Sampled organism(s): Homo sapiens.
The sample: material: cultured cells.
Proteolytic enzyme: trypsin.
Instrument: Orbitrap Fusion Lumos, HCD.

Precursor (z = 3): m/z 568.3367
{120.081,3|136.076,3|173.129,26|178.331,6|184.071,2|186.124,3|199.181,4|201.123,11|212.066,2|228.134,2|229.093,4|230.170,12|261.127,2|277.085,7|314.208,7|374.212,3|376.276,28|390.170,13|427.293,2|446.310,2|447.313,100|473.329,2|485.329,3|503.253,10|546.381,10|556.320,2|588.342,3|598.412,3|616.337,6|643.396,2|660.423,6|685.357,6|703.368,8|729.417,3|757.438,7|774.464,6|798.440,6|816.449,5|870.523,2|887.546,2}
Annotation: 376.276: y(1) +K(+229.16); 447.313: y(2) +A; 546.381: y(3) +V; 660.423: y(4) +N; 774.464: y(5) +N; 887.546: y(6) +I; 201.123: b(2) +TV; 314.208: b(3) +L; 427.293: b(4) +I; 703.368: b(6) +M(+15.99)E; 816.449: b(7) +L; 643.396: y(4)-NH3; 757.438: y(5)-NH3; 870.523: y(6)-NH3; 556.320: b(5)-H2O; 685.357: b(6)-H2O; 798.440: b(7)-H2O; 173.129: a(2); 228.134: internal IN; 229.093: internal NN; 261.127: internal IM(+15.99); 277.085: internal M(+15.99)E; 374.212: internal LIM(+15.99); 390.170: internal IM(+15.99)E; 503.253: internal LIM(+15.99)E; 230.170: whole tag
Candidate sequences: {"TVLIM(+15.99)ELINNVAK(+229.16)": "99%"}
Mods: oxidation on M5 and a TMT 6/10/11-plex tag on K13
Calculated monoisotopic mass: 1701.9902 Da
Precursor mass error: -1.1 ppm
Bonds covered: 10 of 12
Protein: ATP synthase F(1) complex subunit beta, mitochondrial (ATP5F1B, P06576)
Species: Homo sapiens
Precursor neutral mass: 1701.988 Da